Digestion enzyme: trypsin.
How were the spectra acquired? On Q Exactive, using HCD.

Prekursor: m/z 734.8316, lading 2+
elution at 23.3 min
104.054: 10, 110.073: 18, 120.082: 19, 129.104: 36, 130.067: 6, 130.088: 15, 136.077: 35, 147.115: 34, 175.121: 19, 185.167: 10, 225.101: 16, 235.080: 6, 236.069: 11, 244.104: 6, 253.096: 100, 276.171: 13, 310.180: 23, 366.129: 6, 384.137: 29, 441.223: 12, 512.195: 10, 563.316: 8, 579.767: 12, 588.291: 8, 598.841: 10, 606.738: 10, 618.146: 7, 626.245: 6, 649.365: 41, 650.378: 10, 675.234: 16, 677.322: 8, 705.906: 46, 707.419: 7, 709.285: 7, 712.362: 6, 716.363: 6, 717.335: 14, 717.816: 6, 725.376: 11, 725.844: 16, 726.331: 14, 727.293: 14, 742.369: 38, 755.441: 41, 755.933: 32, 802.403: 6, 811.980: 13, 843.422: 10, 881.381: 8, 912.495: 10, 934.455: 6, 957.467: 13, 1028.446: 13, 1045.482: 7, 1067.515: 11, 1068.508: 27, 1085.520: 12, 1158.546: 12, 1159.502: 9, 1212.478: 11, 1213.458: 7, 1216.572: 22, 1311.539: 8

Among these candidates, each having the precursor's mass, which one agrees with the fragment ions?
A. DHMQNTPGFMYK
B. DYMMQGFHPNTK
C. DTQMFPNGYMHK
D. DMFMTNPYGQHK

It's A: DHMQNTPGFMYK.

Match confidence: 99%
Fragment annotation:
- y1 +K, 147.115
- y2 +Y, 310.180
- y3 +M, 441.223
- y4 +F, 588.291
- y6 +PG, 742.369
- y7 +T, 843.422
- y8 +N, 957.467
- y9 +Q, 1085.520
- y10 +M, 1216.572
- y11^2 +H, 677.322
- b2 +DH, 253.096
- b3 +M, 384.137
- b4 +Q, 512.195
- b5 +N, 626.245
- b6 +T, 727.293
- b8 +PG, 881.381
- b9 +F, 1028.446
- y1-18, 129.104
- y1-17, 130.088
- y9-18, 1067.515
- y9-17, 1068.508
- b3-18, 366.129
- b6-18, 709.285
- a2, 225.101
- M immonium, 104.054
- H immonium, 110.073
- F immonium, 120.082
- Y immonium, 136.077